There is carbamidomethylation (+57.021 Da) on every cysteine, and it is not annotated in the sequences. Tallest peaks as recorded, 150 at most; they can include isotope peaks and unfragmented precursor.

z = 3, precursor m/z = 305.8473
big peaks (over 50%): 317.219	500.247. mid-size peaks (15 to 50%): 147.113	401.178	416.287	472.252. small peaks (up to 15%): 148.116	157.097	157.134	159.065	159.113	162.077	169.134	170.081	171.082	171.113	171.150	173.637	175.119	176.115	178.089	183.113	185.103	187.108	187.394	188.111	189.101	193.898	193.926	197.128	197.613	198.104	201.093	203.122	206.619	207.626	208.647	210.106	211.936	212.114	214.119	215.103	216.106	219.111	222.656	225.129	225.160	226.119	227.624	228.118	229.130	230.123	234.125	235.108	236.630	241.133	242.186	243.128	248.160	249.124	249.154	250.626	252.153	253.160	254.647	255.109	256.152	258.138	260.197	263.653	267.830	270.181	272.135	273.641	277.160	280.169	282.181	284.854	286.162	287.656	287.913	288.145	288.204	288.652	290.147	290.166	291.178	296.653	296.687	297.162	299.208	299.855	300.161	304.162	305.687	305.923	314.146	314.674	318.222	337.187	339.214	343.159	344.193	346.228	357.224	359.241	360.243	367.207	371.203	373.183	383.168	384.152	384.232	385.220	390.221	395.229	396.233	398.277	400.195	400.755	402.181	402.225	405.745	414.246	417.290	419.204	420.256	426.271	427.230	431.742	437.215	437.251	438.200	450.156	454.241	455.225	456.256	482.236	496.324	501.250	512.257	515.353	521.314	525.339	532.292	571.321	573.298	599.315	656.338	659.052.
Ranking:
* DREVVGIK (confidence 0.99)
Modifications: none; Chemical formula: C39H70N12O13; Explained intensity: 77%; Cleavages seen: 7 of 7; Species: Toxoplasma gondii; Neutral mass: 914.520 Da; Order taken from the database: none
Assignments: 147.113: y1+; 260.197: y2+; 317.219: y3+; 159.113: y3++; 416.287: y4+; 208.647: y4++; 515.353: y5+; 400.755: y7++; 272.135: b2+; 401.178: b3+; 201.093: b3++; 500.247: b4+; 250.626: b4++; 599.315: b5+; 300.161: b5++; 656.338: b6+; 242.186: y2-H2O+; 299.208: y3-H2O+; 398.277: y4-H2O+; 255.109: b2-NH3+; 383.168: b3-H2O+; 384.152: b3-NH3+; 482.236: b4-H2O+; 373.183: a3+; 472.252: a4+; 571.321: a5+; 157.097: internal VG; 171.113: internal GI; 270.181: internal VGI; 367.207: internal REV-H2O; 385.220: internal REV; 148.116: y1+ M+1; 318.222: y3+ M+1; 402.181: b3+ M+1; 417.290: y4+ M+1; 501.250: b4+ M+1

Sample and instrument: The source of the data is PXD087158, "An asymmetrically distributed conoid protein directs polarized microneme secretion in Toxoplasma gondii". The sample is from Toxoplasma gondii ME49. Proximity-labelling proteomics in Toxoplasma gondii to map protein neighbourhoods of the inner conoid. CF5-TurboID samples were compared with cytosolic TurboID controls, and N- and C-terminal ICAT TurboID fusions were compared with matching controls, with two to three biological replicates each. Biotinylated proteins enriched on streptavidin magnetic beads, separated by SDS-PAGE, in-gel reduced, alkylated and trypsin-digested; peptides analysed by LC-MS/MS on Orbitrap Astral and Orbitrap Eclipse. Sample conditions: extract: streptavidin enrichment of biotinylated proteins, in-gel tryptic digest. The digesting enzyme was trypsin.